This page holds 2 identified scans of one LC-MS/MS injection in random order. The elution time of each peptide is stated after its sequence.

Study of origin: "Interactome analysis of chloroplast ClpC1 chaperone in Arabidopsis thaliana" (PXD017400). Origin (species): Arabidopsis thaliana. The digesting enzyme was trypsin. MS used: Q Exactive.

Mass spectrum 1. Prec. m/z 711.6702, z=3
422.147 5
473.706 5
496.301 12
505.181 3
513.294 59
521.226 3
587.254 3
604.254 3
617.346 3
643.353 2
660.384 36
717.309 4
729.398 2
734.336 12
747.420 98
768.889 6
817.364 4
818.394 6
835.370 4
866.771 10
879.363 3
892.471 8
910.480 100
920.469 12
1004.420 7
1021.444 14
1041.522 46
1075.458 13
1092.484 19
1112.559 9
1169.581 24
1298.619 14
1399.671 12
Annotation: 660.384 y5, 747.420 y6 +S, 910.480 y7 +Y, 1041.522 y8 +M, 1112.559 y9 +A, 1169.581 y10 +G, 1298.619 y11 +E, 1399.671 y12 +T, 734.336 b6, 1021.444 b9 +TEG, 1092.484 b10 +A, 643.353 y5-NH3, 892.471 y7-H2O, 717.309 b6-NH3, 817.364 b7-H2O, 1004.420 b9-NH3, 1075.458 b10-NH3, 422.147 int(C[Carbamidomethyl]NF)
Leading candidate: NVVC[Carbamidomethyl]NFTEGAMYSFPQIR - firm, 99%
Retention time: 40.6 min

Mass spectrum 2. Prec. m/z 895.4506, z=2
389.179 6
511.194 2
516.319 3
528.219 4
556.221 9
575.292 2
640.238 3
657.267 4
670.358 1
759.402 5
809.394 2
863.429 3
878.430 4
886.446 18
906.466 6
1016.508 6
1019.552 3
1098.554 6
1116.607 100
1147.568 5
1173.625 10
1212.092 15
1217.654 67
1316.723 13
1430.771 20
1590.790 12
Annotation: 516.319 y4, 759.402 y6 +NE, 906.466 y7 +F, 1019.552 y8 +L, 1116.607 y9 +P, 1217.654 y10 +T, 1316.723 y11 +V, 1430.771 y12 +N, 1590.790 y13 +C[Carbamidomethyl], 556.221 b5-NH3, 657.267 b6-NH3, 886.446 p-H2O 2+
Leading candidate: QAC[Carbamidomethyl]NVTPLFNELIDR - firm, 99%
Retention time: 39.3 min